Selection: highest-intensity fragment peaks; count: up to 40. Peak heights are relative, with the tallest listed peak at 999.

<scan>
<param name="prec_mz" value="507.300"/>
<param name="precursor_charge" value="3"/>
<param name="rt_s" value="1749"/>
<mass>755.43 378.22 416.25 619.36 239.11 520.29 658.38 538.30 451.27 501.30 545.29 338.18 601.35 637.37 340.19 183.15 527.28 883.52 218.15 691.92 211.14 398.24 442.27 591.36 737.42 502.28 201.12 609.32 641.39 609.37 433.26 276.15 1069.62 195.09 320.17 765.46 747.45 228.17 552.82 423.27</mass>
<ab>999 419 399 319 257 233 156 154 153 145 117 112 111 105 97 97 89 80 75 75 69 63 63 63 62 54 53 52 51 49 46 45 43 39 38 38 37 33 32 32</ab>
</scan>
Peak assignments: 218.15 is y2+ +AK | 416.25 is y4+ +PT | 545.29 is y5+ +E | 658.38 is y6+ +L | 755.43 is y7+ +P | 378.22 is y7++ | 883.52 is y8+ +K | 442.27 is y8++ | 1069.62 is y10+ +SV | 641.39 is y12++ +VI | 691.92 is y13++ +T | 239.11 is b2+ +HT | 338.18 is b3+ +V | 451.27 is b4+ +I | 538.30 is b5+ +S | 637.37 is b6+ +V | 765.46 is b7+ +K | 552.82 is b10++ +PLE | 601.35 is b11++ +P | 201.12 is y2-NH3+ | 398.24 is y4-H2O+ | 527.28 is y5-H2O+ | 737.42 is y7-H2O+ | 320.17 is b3-H2O+ | 433.26 is b4-H2O+ | 520.29 is b5-H2O+ | 619.36 is b6-H2O+ | 747.45 is b7-H2O+ | 423.27 is a4+ | 609.37 is a6+ | 501.30 is precursor-H2O+++ | 183.15 is internal-PL-CO | 211.14 is internal-PL | 228.17 is internal-VK | 340.19 is internal-PLE | 609.32 is internal-PLEPTA
Rank 1: HTVISVKPLEPTAK
Conf.: 0.99
Could also be: nothing close
Modifications: none
Theoretical neutral mass: 1518.8770 Da
Explained intensity: 96%
Bond coverage: 12 of 13
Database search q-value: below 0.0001
Protein: NADPH--cytochrome P450 reductase (cprA, G0S5R5)
Organism: Chaetomium thermophilum
Neutral mass: 1518.878 Da
Residues whose order the peaks leave open: A13-K14

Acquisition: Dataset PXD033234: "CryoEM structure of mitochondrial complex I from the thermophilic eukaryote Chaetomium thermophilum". The origin of the sample is Thermochaetoides thermophila. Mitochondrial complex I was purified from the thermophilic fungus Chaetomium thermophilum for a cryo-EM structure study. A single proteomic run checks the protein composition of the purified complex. Conditions of this sample: material: purified mitochondrial complex I. enzyme=trypsin. The spectra come from Orbitrap Fusion Lumos, and fragmentation was by HCD.